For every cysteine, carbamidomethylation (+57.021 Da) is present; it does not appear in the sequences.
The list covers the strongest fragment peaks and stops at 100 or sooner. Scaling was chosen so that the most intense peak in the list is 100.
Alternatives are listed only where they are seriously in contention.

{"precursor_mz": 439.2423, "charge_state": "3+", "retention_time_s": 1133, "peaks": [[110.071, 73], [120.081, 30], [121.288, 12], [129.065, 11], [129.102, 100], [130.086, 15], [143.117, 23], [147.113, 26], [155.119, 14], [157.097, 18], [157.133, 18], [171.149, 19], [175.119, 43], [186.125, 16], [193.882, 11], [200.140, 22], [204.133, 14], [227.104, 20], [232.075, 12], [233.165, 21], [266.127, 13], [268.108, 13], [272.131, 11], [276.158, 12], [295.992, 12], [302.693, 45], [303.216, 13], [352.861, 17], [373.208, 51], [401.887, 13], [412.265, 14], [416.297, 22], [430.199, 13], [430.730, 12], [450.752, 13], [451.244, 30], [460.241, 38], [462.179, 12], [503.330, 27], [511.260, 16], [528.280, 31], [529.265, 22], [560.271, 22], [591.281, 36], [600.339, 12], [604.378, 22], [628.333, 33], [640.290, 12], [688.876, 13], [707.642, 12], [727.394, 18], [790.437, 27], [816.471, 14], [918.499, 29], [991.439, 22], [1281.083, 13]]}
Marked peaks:
H immonium	110.071
F immonium	120.081
y1	175.119
y3-17^2+	200.140
a2	233.165
y5^2+	302.693
y2	303.216
y3	416.297
y8-18^2+	450.752
y8-17^2+	451.244
y4	503.330
y9^2+	528.280
y5	604.378
y7	790.437
y8	918.499
Proposed sequence: IFHQADTSLKR
Confidence: 0.99
Mods: none
Chemical formula: C58H94N18O17
Calculated mass: 1314.7044 Da
Error: +0.5 ppm
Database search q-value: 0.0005

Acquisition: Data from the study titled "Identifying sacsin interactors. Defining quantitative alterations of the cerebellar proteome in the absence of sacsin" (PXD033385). The study covers Homo sapiens and Mus musculus. Recorded for this sample: strain: C57BL/6; material: cerebellum; genotype: wild type; extract: whole tissue lysate (8 M urea); method: Orbitrap Exploris 480. For digestion, trypsin was used. These are HCD spectra.